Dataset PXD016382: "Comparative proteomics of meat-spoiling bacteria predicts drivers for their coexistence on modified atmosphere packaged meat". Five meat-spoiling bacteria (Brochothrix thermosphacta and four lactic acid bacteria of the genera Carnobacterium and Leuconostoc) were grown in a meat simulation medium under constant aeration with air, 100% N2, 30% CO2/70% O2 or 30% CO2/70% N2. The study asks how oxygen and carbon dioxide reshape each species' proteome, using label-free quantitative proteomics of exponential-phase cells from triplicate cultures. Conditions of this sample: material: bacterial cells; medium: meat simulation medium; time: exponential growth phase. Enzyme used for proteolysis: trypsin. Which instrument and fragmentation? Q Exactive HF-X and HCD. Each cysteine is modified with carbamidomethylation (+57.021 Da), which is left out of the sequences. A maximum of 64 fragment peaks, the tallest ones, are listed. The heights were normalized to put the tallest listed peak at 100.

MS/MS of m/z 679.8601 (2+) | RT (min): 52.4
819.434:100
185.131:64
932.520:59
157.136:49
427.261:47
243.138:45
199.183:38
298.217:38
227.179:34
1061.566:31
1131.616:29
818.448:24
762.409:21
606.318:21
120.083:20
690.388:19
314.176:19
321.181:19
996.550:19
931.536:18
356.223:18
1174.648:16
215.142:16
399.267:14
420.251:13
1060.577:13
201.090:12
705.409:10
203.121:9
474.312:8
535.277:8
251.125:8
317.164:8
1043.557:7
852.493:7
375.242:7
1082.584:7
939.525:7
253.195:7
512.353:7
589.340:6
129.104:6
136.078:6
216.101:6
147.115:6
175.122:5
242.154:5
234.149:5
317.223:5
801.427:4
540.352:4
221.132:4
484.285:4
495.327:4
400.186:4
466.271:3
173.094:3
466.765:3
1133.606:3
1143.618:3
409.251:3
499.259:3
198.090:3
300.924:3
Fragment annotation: y1 +K = 147.12; y3 +GL = 317.22; y8 = 852.49; y9 +S = 939.53; y10 +G = 996.55; y11 +F = 1143.62; b3 +GGT = 216.10; y1-H2O = 129.10; b3-H2O = 198.09; immonium F = 120.08
What it could be:
1. GGTFGSFSTSIGLK: 0.90
PTMs: none
Elemental formula: C61H95N15O20
Precursor error: +13.1 ppm
Matched intensity: 8%
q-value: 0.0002
Precursor neutral mass: 1357.706 Da
Likely also present: AILELGGVADVSSK [z=2] - b2 = 185.13; y2 = 234.15; b3 = 298.22; y3 = 321.18; y4 = 420.25; b4 = 427.26; y5 = 535.28; y6 = 606.32; y8 = 762.41; y9 = 819.43; y10 = 932.52; y11 = 1061.57; y12 = 1174.65